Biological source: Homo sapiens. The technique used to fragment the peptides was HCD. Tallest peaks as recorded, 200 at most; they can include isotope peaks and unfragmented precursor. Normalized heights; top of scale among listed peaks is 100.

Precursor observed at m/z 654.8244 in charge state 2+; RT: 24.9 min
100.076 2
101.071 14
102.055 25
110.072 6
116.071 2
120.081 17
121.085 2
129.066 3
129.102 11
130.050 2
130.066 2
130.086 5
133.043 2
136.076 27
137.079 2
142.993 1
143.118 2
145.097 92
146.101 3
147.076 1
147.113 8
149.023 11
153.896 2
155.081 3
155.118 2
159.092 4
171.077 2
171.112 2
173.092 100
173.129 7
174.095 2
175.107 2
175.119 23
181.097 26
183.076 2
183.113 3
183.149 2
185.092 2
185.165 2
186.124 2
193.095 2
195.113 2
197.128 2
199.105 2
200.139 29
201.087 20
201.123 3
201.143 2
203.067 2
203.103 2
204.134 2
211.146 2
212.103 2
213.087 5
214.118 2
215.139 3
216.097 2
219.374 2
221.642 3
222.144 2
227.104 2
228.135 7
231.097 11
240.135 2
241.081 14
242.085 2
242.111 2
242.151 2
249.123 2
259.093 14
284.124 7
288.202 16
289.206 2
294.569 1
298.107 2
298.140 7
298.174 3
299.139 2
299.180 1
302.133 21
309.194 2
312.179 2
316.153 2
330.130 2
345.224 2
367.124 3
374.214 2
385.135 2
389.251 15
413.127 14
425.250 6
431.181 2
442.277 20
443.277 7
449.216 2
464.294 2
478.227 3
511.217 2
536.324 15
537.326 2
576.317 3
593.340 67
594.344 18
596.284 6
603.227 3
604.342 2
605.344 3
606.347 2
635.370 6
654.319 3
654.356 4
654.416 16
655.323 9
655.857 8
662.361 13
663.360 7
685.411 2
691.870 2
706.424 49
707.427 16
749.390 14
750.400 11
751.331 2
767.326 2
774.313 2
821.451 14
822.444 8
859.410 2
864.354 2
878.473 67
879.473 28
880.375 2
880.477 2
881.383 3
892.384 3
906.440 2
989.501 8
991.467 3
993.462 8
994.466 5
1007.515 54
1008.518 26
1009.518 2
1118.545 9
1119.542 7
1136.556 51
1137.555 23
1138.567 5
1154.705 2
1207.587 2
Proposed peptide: TAEEGDLGFTLR
How sure: 99%
Formula: C56H89N15O21
Error: -1.1 ppm
Share of listed intensity explained: 65%
Bonds covered: 11 of 11
Measured neutral mass: 1307.634 Da
Peak annotations: imm(E) 102.055; imm(F) 120.081; imm(F) M+1 121.085; LG-CO internal 143.118; a2 145.097; a2 M+1 146.101; b2-H2O 155.081; LG internal 171.112; b2 173.092; b2 M+1 174.095; y1 175.119; AE-H2O internal 183.076; TL-H2O internal 197.128; AE internal 201.087; TL internal 215.139; EE-CO internal 231.097; EE-H2O internal 241.081; EE-H2O internal M+1 242.085; FT internal 249.123; EE internal 259.093; b3-H2O 284.124; y2 288.202; y2 M+1 289.206; b3 302.133; AEE internal 330.130; y3 389.251; b4 431.181; y4 536.324; y4 M+1 537.326; y5-NH3 576.317; y5 593.340; y5 M+1 594.344; b6 603.227; y6 706.424; y6 M+1 707.427; y7 821.451; y8 878.473; y8 M+1 879.473; y8 M+2 880.477; y9-H2O 989.501; y9 1007.515; y9 M+1 1008.518; y9 M+2 1009.518; y10-H2O 1118.545; y10-H2O M+1 1119.542; y10 1136.556; y10 M+1 1137.555; y10 M+2 1138.567; y11 1207.587